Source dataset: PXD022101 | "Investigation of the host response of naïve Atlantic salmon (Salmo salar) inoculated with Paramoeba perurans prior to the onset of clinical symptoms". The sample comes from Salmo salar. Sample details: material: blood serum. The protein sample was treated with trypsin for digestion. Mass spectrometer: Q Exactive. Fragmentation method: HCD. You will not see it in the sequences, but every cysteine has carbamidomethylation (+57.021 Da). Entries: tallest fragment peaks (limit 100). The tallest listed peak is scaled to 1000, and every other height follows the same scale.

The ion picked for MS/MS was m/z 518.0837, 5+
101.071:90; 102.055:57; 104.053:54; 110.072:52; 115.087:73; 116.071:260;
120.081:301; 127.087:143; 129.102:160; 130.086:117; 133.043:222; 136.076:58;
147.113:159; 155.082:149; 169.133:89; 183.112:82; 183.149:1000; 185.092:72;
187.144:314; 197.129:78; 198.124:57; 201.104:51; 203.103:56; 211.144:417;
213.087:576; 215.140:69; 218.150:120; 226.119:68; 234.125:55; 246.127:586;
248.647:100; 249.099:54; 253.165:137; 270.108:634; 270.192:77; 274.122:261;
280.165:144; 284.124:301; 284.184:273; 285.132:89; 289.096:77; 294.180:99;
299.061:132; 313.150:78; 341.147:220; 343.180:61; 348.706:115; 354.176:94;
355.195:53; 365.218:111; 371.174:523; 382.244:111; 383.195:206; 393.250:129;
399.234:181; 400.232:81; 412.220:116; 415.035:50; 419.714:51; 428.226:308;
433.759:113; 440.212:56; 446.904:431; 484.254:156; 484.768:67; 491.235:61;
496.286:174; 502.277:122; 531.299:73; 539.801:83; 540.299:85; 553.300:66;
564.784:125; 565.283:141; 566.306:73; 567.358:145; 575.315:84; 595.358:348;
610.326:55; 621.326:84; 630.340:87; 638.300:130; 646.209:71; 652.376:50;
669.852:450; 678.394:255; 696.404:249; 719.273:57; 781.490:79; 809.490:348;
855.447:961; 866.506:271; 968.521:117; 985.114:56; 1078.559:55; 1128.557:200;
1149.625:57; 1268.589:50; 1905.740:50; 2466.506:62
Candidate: LREPVTLGPDAVPICLPQQHFAK - 99%
Modified residues: only the fixed ones
Elemental formula: C117H188N32O32S
Precursor mass error: +1.3 ppm
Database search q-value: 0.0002
Organism: Salmo salar
Order taken from the database: L1-R2, P9-D10, P17-Q18
Peak annotations: {"101.071": "immonium Q", "102.055": "immonium E", "110.072": "immonium H", "120.081": "immonium F", "127.087": "b(2)-NH3^2", "129.102": "y(1)-H2O", "130.086": "y(1)-NH3", "133.043": "immonium C(cam)", "147.113": "y(1)", "155.082": "internal GP", "169.133": "internal PV-CO", "183.112": "y(3)^2", "183.149": "internal PI-CO", "185.092": "internal PD-CO", "187.144": "internal TL-CO", "197.129": "internal PV", "198.124": "internal PQ-CO", "211.144": "internal PI", "213.087": "internal PD", "215.140": "internal TL", "218.150": "y(2)", "226.119": "internal PQ", "246.127": "internal IC-CO", "248.647": "b(4)^2", "253.165": "b(2)-NH3", "270.108": "internal GPD", "270.192": "b(2)", "274.122": "internal IC", "284.124": "internal PDA", "285.132": "internal HF", "341.147": "internal GPDA", "348.706": "b(6)^2", "354.176": "internal PQQ", "365.218": "y(3)", "371.174": "internal PIC", "399.234": "b(3)", "419.714": "y(7)-NH3^2", "428.226": "y(7)^2", "433.759": "b(8)^2", "446.904": "y(11)^3", "484.768": "y(8)^2", "491.235": "internal PQQH", "496.286": "b(4)", "502.277": "y(4)", "539.801": "b(10)^2", "540.299": "b(10)^2+i", "564.784": "y(9)^2", "565.283": "y(9)^2+i", "566.306": "b(11)-H2O^2", "567.358": "a(5)", "575.315": "b(11)^2", "595.358": "b(5)", "621.326": "y(10)^2", "630.340": "y(5)", "638.300": "internal PQQHF", "669.852": "y(11)^2", "678.394": "b(6)-H2O", "696.404": "b(6)", "781.490": "a(7)", "809.490": "b(7)", "855.447": "y(7)", "866.506": "b(8)", "968.521": "y(8)", "1128.557": "y(9)", "1149.625": "b(11)"}